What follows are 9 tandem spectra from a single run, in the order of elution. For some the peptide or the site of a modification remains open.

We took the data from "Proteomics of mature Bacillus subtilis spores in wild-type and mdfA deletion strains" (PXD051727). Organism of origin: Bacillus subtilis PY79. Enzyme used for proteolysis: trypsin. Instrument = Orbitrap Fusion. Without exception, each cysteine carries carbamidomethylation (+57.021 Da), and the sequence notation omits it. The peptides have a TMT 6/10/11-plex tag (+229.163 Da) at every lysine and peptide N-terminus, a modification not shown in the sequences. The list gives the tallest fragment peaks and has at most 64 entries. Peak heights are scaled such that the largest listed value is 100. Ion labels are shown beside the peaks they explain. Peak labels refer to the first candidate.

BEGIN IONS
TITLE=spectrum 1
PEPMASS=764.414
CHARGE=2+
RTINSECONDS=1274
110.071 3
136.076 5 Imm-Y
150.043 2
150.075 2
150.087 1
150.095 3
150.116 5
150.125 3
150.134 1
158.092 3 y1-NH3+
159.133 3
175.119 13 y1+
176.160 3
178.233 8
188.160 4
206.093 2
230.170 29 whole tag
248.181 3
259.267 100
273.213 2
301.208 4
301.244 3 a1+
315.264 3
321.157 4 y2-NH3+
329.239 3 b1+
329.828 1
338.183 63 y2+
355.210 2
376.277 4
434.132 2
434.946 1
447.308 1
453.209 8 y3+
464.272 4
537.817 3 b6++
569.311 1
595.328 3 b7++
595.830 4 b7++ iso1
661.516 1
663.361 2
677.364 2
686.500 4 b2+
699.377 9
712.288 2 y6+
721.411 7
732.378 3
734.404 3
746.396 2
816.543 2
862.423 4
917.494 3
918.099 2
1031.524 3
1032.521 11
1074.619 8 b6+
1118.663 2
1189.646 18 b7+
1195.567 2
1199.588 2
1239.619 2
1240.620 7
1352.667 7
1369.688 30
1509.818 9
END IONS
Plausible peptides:
#1 VKEGSDDYR via the M+1 peak, 0.99

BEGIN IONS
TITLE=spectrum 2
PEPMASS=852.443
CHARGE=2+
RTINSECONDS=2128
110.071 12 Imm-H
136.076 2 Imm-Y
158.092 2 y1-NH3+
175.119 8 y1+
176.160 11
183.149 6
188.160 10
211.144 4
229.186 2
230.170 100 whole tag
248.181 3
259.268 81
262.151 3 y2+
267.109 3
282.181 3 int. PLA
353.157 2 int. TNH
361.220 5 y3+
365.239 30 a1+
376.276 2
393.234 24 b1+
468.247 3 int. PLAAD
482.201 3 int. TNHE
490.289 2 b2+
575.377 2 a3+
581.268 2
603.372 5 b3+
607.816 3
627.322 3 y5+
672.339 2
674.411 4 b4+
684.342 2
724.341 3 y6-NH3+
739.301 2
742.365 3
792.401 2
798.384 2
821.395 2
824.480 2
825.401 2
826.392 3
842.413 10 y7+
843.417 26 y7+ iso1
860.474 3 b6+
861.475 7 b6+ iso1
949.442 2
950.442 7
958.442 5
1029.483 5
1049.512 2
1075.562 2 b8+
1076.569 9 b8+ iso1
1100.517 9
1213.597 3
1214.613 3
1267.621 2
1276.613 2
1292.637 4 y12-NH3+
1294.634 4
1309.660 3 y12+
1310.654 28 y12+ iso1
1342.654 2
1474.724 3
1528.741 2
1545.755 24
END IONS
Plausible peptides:
#1 YPLAADTNHEVSR via the M+2 peak, 0.99

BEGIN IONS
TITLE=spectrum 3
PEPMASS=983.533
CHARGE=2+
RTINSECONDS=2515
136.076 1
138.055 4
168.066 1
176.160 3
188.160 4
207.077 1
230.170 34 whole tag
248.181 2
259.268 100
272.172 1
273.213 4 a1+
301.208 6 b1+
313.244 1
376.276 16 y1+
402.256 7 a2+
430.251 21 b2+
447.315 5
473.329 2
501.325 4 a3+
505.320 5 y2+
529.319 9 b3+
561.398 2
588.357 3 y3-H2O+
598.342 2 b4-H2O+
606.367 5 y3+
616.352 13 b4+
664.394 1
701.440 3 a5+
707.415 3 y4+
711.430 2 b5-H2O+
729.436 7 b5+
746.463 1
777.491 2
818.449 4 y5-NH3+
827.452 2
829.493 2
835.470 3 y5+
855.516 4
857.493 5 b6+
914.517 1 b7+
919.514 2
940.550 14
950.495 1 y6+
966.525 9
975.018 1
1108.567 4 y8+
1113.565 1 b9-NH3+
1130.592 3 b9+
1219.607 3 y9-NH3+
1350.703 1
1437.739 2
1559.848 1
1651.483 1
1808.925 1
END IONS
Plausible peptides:
#1 AEVSLQGTDQTTEK via the M+1 peak, 0.99

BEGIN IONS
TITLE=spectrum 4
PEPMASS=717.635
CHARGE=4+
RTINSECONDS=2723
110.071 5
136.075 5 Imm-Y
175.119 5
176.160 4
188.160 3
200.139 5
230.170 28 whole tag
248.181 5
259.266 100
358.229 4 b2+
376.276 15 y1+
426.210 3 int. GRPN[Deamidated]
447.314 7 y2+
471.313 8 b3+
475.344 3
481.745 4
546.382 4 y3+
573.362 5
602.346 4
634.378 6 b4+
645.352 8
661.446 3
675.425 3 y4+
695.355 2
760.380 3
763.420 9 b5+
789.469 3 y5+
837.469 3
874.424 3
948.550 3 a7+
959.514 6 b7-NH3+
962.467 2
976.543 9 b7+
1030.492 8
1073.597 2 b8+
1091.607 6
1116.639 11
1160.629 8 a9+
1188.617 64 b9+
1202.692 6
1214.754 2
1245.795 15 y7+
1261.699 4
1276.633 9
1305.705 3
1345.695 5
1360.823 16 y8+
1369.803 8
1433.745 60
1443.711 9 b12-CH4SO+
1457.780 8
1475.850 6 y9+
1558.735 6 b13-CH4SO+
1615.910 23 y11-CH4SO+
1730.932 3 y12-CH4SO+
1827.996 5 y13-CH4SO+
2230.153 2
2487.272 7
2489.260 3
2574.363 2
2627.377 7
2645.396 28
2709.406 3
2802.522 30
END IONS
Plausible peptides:
#1 GAIYEGRPN[Deamidated]GM[Oxidation]N[Deamidated]DVKNEVAK, 0.95

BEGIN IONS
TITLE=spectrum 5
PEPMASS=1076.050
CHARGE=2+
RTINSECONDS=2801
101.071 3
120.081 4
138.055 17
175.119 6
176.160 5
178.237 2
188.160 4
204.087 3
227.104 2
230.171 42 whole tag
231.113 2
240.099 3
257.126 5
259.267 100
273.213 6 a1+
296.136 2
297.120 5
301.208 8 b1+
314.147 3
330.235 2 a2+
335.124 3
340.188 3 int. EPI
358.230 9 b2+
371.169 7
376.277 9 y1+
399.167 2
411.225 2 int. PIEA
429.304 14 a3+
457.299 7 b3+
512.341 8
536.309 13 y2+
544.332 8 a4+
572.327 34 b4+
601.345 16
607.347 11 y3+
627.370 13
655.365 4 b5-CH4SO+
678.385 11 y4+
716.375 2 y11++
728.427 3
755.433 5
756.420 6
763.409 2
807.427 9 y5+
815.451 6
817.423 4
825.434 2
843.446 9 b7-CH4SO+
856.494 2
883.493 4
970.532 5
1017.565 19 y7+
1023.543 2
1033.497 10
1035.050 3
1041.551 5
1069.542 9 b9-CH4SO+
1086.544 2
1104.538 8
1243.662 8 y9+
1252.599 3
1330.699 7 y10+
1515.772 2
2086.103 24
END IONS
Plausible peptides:
#1 AGVDM[Oxidation]TSPEPIEAACK via the M+1 peak, 0.99

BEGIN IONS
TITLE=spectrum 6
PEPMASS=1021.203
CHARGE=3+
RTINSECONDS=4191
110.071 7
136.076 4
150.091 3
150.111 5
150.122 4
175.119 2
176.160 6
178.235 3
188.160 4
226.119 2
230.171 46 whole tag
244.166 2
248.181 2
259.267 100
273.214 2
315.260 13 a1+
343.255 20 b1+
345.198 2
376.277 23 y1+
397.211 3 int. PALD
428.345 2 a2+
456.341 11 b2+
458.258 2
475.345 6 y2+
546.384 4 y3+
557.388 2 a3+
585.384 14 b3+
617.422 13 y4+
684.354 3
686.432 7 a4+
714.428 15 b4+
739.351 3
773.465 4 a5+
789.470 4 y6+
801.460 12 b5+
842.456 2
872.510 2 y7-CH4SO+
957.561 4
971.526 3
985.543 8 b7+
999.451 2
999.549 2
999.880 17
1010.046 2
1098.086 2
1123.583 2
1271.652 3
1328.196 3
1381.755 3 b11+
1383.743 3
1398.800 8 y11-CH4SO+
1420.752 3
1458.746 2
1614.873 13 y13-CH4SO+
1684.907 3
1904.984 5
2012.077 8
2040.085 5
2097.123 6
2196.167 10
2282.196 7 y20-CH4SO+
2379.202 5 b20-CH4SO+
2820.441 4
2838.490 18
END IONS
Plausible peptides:
#1 LLEESPSPALDSEIREQM[Oxidation]GDAAVK via the M+2 peak, 0.90
#2 LLEESPSPALDSEIREQ[Deamidated]M[Oxidation]GDAAVK via the M+1 peak, 0.10
Either deamidation, or the instrument picked a heavier isotope.

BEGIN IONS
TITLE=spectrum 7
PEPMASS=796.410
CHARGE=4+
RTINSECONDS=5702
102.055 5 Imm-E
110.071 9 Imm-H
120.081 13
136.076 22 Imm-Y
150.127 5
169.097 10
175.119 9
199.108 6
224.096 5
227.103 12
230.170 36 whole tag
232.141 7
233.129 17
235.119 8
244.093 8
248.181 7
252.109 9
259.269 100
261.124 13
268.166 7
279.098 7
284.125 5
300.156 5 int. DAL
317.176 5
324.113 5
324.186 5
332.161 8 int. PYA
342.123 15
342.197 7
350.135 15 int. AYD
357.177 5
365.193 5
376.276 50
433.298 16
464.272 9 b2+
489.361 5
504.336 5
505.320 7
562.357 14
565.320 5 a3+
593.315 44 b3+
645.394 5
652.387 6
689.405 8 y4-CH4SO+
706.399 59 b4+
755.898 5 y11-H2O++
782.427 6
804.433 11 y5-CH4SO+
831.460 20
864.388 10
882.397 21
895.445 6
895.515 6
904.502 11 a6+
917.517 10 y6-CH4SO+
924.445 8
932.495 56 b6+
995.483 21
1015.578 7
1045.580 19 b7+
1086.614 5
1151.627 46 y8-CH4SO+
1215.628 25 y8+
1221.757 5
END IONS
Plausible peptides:
#1 AYELPELPYAYDALEPHIDKETM[Oxidation], 0.55
#2 AYELPELPYAYDALEP[Oxidation]HIDKETM, 0.10
Same sequence; the site is what is uncertain.

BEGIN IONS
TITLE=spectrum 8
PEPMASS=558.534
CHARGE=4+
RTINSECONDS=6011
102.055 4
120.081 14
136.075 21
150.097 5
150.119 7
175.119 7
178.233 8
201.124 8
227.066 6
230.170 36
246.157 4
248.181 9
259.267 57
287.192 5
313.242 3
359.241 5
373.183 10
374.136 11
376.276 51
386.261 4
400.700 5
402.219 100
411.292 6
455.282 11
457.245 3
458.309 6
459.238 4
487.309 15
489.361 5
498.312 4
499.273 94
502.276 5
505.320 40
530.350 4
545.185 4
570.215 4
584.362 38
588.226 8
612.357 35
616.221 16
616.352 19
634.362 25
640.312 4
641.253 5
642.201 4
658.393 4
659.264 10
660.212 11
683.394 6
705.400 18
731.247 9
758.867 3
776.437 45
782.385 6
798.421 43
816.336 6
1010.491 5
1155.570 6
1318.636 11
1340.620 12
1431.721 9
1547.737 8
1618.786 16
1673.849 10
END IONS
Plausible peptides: no reliable match

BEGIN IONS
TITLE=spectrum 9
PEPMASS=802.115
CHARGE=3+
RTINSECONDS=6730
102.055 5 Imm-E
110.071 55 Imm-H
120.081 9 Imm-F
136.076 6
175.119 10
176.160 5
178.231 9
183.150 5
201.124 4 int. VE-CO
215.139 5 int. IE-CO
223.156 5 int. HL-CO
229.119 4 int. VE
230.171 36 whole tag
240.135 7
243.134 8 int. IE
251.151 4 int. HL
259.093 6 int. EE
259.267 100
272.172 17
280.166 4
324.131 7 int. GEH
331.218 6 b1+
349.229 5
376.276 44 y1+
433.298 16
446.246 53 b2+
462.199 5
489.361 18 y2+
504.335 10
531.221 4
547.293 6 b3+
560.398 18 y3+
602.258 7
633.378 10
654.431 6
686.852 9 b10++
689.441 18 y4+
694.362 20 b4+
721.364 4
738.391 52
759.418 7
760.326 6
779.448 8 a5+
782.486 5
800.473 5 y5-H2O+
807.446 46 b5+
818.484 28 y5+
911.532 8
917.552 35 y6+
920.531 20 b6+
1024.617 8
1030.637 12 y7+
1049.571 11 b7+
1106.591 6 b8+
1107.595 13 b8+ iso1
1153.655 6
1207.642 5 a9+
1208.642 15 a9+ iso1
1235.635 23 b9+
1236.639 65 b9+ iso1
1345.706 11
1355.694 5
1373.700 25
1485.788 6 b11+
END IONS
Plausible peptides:
#1 TN[Deamidated]TFLIEGEHLVEEALK via the M+2 peak, 0.90